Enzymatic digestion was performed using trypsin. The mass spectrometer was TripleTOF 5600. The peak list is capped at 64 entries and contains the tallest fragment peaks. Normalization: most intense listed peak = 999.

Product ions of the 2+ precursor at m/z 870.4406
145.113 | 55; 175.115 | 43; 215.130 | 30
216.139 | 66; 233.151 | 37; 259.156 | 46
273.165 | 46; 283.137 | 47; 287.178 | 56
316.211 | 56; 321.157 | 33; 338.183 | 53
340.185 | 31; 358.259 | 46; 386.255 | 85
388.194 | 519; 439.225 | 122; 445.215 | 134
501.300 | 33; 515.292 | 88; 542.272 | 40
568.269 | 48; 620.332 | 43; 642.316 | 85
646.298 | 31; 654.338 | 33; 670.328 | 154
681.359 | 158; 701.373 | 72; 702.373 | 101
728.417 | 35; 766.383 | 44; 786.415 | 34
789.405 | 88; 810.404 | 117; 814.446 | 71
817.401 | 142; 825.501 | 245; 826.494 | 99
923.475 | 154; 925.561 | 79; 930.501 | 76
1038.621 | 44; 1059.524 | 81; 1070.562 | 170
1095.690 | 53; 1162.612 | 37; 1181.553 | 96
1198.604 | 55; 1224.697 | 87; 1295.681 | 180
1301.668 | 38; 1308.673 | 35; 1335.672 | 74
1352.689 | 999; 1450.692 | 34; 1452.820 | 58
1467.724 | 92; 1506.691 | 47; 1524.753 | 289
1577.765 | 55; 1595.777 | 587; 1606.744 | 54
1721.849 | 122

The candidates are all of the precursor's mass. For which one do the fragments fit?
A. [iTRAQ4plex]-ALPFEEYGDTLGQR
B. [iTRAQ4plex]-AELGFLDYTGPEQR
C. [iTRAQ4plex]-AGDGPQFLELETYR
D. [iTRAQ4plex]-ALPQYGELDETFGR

Candidate C, [iTRAQ4plex]-AGDGPQFLELETYR. Ion matches (b and y): 1 for A, 3 for B, 20 for C and 1 for D.

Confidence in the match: 0.99
Annotation: b_2 273.165 | y_2-NH3 321.157 | y_2 338.183 | b_3 388.194 | y_3 439.225 | b_4 445.215 | b_5 542.272 | y_4 568.269 | b_6 670.328 | y_5 681.359 | a_7 789.405 | y_6 810.404 | b_7 817.401 | y_7 923.475 | b_9 1059.524 | y_8 1070.562 | y_9 1198.604 | y_10 1295.681 | b_11 1301.668 | y_11-NH3 1335.672 | y_11 1352.689 | y_12-NH3 1450.692 | y_12 1467.724 | y_13 1524.753